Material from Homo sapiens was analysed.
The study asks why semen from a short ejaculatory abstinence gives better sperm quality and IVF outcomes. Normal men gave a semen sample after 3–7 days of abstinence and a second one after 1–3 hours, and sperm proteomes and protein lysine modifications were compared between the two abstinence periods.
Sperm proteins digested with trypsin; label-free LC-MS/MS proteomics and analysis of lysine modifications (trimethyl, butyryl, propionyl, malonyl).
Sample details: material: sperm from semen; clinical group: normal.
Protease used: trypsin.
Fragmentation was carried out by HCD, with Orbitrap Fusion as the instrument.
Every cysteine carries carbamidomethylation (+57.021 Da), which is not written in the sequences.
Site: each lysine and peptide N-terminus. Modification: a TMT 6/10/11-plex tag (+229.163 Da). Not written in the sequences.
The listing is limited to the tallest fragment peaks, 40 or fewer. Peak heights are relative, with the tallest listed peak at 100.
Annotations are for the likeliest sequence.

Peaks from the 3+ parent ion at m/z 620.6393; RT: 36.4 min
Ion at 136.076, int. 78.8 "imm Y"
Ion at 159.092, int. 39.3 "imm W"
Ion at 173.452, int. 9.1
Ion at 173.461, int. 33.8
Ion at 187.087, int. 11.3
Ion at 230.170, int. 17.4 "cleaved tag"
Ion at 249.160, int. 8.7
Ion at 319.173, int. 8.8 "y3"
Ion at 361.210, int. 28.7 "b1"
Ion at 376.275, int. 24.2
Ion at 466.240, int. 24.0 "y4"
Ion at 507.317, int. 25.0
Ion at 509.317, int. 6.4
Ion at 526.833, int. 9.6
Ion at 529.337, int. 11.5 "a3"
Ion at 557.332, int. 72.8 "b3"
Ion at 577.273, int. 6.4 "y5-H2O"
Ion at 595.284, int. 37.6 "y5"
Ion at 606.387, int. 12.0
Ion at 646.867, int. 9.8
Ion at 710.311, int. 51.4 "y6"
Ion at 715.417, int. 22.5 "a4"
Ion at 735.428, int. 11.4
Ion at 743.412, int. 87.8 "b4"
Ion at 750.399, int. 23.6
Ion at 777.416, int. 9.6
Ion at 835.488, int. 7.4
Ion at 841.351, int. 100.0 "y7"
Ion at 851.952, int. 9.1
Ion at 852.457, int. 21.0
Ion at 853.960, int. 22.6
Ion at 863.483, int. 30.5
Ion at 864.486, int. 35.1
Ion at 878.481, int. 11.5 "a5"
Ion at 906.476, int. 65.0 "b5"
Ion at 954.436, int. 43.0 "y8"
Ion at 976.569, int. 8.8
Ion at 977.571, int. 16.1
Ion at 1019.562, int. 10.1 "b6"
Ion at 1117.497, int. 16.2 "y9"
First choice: MPVWYIMDEFGSR
Posterior probability: 0.99
Close rivals: none in contention
Modifications: only the fixed ones; Formula: C83[13C]4H127N18[15N]O22S2; Protein: Tubulin--tyrosine ligase-like protein 12 (TTLL12, Q14166); Species: Homo sapiens; Measured neutral mass: 1858.896 Da; Stretches of unproven order: P2-V3, G11-R13